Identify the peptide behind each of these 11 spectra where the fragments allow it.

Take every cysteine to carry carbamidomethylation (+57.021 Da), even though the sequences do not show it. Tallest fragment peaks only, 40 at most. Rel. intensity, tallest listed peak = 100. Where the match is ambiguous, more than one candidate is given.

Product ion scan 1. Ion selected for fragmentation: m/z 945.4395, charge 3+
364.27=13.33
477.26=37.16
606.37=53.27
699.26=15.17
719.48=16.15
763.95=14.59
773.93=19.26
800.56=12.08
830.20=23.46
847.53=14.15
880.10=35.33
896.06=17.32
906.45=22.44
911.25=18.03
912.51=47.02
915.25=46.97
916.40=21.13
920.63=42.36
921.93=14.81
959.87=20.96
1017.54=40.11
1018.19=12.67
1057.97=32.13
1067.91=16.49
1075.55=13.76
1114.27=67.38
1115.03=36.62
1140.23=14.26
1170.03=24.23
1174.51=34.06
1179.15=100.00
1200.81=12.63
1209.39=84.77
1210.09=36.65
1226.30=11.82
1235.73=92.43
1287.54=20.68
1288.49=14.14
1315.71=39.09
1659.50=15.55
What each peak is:
364.27,y3
477.26,y4
606.37,y5
699.26,b7
719.48,y6
763.95,y14++
773.93,b15++
830.20,b16++
847.53,y15++
880.10,b17++
911.25,y16++ or y17-H3PO4++
912.51,parent-H3PO4+++
915.25,b9
916.40,b9 isotope
959.87,y17++
1017.54,y18++
1057.97,b20++
1067.91,y19++
1075.55,y9
1114.27,b21++
1140.23,b11
1170.03,b22-H2O++
1174.51,y10
1179.15,b22++
1200.81,y22-H2O++ or y22-NH3++
1209.39,y22++ or b12-H3PO4
1235.73,b23++
1287.54,y11
1315.71,b24++
1659.50,b16
Rank 1: EQASPGETDPQS(ph)PAAIVQDLLELCGK selected as M+1 [99%]
Monoisotopic mass: 2832.2889 Da
Protein: Ras-responsive element-binding protein 1 (Rreb1, Q3UH06)
Position in protein: 1656-1681

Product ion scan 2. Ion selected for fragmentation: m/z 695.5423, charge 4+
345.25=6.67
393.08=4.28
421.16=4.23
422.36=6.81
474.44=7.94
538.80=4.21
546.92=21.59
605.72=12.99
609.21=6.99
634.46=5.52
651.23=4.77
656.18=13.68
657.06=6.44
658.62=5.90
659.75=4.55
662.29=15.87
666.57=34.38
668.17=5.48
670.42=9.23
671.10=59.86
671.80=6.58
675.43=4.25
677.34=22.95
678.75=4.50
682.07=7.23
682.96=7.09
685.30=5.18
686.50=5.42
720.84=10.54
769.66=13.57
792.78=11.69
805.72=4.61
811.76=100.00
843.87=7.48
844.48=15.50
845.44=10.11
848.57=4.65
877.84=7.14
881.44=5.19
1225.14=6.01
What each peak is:
538.80,y13+++
546.92,y9++
605.72,y15+++
671.10,parent-H3PO4++++
769.66,y19+++
811.76,y21-H3PO4+++
877.84,y22+++
Rank 1: FTGS(ph)FDDDAEIHRDPYGEEADRR selected as M+1 [20%]; else FT(ph)GSFDDDAEIHRDPYGEEADRR selected as M+1 [15%]
The site of the modification is ambiguous.

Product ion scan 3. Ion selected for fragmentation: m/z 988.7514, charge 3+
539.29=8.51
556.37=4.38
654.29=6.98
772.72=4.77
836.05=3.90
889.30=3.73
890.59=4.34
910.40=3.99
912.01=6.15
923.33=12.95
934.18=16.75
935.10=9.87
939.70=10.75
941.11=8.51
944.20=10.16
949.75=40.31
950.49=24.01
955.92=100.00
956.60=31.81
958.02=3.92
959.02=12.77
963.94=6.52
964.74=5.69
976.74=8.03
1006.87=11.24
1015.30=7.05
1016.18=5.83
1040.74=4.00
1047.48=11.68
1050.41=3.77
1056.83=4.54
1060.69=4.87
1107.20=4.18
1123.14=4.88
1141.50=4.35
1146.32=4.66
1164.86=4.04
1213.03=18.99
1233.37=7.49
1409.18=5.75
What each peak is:
539.29,y4
556.37,y5-H3PO4
654.29,y5
912.01,y15++
923.33,b8-H2O
934.18,y7
935.10,y7 isotope
941.11,b8
949.75,b17-H2O++
955.92,parent-H3PO4+++
959.02,b17++
1006.87,b18-NH3++ or b18-H2O++
1015.30,b18++
1047.48,y8
1050.41,b19-H3PO4++
1060.69,y18++
1141.50,b10
1213.03,b21++
1233.37,y10
Rank 1: EAPKEECPEAMEVETSVIS(ph)IDS(ph)PQK selected as M+1 [90%]
Monoisotopic mass: 2962.2266 Da

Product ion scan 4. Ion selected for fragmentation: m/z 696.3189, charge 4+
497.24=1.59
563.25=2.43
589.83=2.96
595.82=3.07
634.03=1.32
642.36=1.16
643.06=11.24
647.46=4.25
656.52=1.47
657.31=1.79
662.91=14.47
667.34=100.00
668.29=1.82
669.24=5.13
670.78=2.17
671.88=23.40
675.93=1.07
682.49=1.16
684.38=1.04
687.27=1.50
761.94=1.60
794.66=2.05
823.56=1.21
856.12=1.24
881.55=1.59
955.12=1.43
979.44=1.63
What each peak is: no ion series assigned
Rank 1: unidentified

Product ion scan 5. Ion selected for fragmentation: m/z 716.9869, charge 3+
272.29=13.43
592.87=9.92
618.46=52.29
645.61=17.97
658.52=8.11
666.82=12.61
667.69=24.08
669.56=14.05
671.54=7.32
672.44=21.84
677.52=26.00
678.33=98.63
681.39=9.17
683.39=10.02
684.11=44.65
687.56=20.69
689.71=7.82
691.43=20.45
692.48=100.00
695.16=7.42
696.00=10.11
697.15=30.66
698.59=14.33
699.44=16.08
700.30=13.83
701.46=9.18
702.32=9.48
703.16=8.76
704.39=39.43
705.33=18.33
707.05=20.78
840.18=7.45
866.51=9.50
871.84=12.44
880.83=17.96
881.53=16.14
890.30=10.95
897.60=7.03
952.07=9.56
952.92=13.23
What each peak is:
272.29,y2 or y5-H3PO4++
592.87,b11-H3PO4++ or y15-H2O+++
671.54,y6-H3PO4
681.39,b12-H2O++
684.11,parent-H3PO4+++
866.51,y7
890.30,b16-H3PO4++
897.60,y15++
Rank 1: KPEKPLFSSTS(ph)PQDSS(ph)PR selected as M+1 [40%]; else KPEKPLFS(ph)STSPQDSS(ph)PR selected as M+1 [10%]; else KPEKPLFSS(ph)TSPQDSS(ph)PR selected as M+1 [10%]; else KPEKPLFSSTS(ph)PQDS(ph)SPR selected as M+1 [5%]
The site of the modification is ambiguous.

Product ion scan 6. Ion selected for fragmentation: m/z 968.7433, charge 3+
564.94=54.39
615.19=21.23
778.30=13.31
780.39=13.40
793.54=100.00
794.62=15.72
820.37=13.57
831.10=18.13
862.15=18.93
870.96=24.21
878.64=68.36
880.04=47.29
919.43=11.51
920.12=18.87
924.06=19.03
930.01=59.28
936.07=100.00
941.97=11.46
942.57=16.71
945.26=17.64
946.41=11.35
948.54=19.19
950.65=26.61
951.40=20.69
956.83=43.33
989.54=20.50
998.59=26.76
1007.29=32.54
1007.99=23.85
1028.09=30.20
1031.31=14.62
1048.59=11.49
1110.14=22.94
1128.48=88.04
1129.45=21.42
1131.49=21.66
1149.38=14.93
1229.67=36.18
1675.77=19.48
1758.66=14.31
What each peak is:
564.94,y10++
793.54,y7
794.62,y7 isotope
878.64,y17++
880.04,y18-H3PO4++ or b18-H2O++
919.43,a9
936.07,parent-H3PO4+++
945.26,y27+++
950.65,b10-H3PO4
1007.29,b21-H3PO4++
1028.09,y20++
1031.31,y9 or b10-NH3
1048.59,b10
1128.48,y10
1129.45,y10 isotope
1131.49,b11-H2O or y11-H3PO4
1149.38,b11
1229.67,y11
1675.77,b17
Rank 1: AGKS(ph)GTS(ph)TPTTPGSTAITPGT(ph)PPSYSSR [80%]

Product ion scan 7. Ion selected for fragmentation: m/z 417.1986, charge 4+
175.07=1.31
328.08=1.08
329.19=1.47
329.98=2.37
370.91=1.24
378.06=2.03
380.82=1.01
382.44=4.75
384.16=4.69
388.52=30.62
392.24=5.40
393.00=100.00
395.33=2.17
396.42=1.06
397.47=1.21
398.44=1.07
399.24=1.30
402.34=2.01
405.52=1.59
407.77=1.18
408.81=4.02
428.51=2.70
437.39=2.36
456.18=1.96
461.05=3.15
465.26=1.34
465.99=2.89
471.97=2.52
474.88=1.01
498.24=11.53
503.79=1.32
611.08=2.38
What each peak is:
498.24,b9++
Rank 1: GNGT(ph)PCSLKQNRPR selected as M+1 [30%]; else GNGTPCS(ph)LKQNRPR selected as M+1 [15%]
The site of the modification is ambiguous.

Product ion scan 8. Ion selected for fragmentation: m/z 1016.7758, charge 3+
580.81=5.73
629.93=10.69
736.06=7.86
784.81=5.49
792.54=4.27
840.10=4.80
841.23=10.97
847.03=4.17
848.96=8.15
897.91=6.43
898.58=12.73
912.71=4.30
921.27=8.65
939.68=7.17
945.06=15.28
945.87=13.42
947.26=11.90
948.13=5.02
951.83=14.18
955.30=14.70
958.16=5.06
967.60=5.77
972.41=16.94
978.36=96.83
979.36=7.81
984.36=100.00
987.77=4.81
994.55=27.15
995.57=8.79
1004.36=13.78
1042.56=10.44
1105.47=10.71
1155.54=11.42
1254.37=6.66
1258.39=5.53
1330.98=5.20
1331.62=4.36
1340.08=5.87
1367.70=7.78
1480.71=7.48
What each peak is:
629.93,b11-H3PO4++
736.06,b13-H3PO4++
784.81,b13++
792.54,b14-H3PO4++
841.23,b14++
847.03,y15++
848.96,b15-H3PO4++
897.91,b15++
947.26,b16++
955.30,y8 or b17-H3PO4++
984.36,parent-H3PO4+++
994.55,b9-H3PO4
995.57,b9-H3PO4 isotope
1004.36,b17++
1042.56,y9
1105.47,b19++
1155.54,y10
1254.37,y11
1258.39,b11-H3PO4
1340.08,b24-H3PO4++
1367.70,y12
1480.71,y13
Rank 1: S(ph)EPDRGRLTPS(ph)PDIIVLSDNEASS(ph)PR [35%]; else SEPDRGRLT(ph)PS(ph)PDIIVLSDNEASS(ph)PR [30%]; else S(ph)EPDRGRLTPS(ph)PDIIVLSDNEAS(ph)SPR [5%]; else SEPDRGRLT(ph)PS(ph)PDIIVLSDNEAS(ph)SPR [5%]
The site of the modification is ambiguous.

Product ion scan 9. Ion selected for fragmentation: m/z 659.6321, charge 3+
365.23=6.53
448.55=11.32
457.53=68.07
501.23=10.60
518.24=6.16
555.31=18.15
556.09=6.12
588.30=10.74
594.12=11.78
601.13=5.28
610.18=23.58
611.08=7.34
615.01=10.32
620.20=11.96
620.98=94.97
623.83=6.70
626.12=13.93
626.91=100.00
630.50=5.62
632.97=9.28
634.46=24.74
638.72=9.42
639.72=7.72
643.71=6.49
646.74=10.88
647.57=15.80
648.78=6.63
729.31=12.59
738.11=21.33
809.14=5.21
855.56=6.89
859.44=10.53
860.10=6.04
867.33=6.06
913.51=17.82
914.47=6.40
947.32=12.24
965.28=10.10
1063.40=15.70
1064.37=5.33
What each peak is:
457.53,y8++
555.31,y10++
623.83,b12-H3PO4++
626.91,parent-H3PO4+++
638.72,y11++
729.31,y6
867.33,b7
913.51,y8
914.47,y8 isotope
965.28,b9-H3PO4
1063.40,b9
1064.37,b9 isotope
Rank 1: TS(ph)SKESS(ph)PVPSPTLDRK selected as M+1 [30%]; else TSS(ph)KESS(ph)PVPSPTLDRK selected as M+1 [25%]; else T(ph)SSKESS(ph)PVPSPTLDRK selected as M+1 [10%]; else TSSKES(ph)S(ph)PVPSPTLDRK selected as M+1 [5%]
The site of the modification is ambiguous.

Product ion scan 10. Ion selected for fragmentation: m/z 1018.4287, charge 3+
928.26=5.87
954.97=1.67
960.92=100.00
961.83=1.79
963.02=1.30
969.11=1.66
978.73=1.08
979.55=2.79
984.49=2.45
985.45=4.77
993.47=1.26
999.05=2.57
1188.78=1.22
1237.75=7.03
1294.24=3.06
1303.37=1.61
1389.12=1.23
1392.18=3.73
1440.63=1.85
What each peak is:
960.92,y24+++
984.49,y25+++
1237.75,y20++
1294.24,y21++
Rank 1: TAPPVLPTGYDSEEEEESRPM(ox)S(ph)YDEK selected as M+1 [15%]; else TAPPVLPTGYDSEEEEES(ph)RPM(ox)SYDEK selected as M+1 [15%]; else TAPPVLPTGYDS(ph)EEEEESRPM(ox)SYDEK selected as M+1 [15%]; else TAPPVLPT(ph)GYDSEEEEESRPM(ox)SYDEK selected as M+1 [5%]
The site of the modification is ambiguous.

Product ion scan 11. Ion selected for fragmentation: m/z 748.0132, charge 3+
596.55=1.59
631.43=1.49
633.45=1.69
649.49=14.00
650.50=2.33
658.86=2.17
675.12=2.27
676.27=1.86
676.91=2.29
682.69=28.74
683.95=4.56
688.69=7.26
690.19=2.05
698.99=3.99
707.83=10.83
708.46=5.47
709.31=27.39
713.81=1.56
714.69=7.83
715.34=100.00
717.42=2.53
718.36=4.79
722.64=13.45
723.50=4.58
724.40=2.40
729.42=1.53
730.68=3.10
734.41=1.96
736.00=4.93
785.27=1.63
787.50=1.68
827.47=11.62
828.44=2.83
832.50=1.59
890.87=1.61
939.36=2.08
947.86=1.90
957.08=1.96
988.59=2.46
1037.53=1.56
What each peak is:
658.86,b12-H3PO4++
683.95,y12++
707.83,b12++
715.34,parent-H3PO4+++
827.47,y7
828.44,y7 isotope
988.59,y17++
Rank 1: HKLTLS(ph)DGES(ph)GEEKPTKPK selected as M+1 [40%]; else HKLT(ph)LSDGES(ph)GEEKPTKPK selected as M+1 [25%]; else HKLT(ph)LS(ph)DGESGEEKPTKPK selected as M+1 [5%]
The site of the modification is ambiguous.

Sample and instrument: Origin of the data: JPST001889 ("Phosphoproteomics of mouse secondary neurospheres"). The sample material stems from Mus musculus. Proteins extracted from secondary neurospheres, digested, phosphopeptides enriched by HAMMOC (hydroxy acid-modified metal oxide chromatography), label-free nanoLC-MS/MS on LTQ Orbitrap, Mascot search, phosphopeptide peak areas clustered. Enzyme: trypsin. Tandem mass spectra were obtained on LTQ Orbitrap. Fragment masses are of low resolution, good to about 0.5 m/z.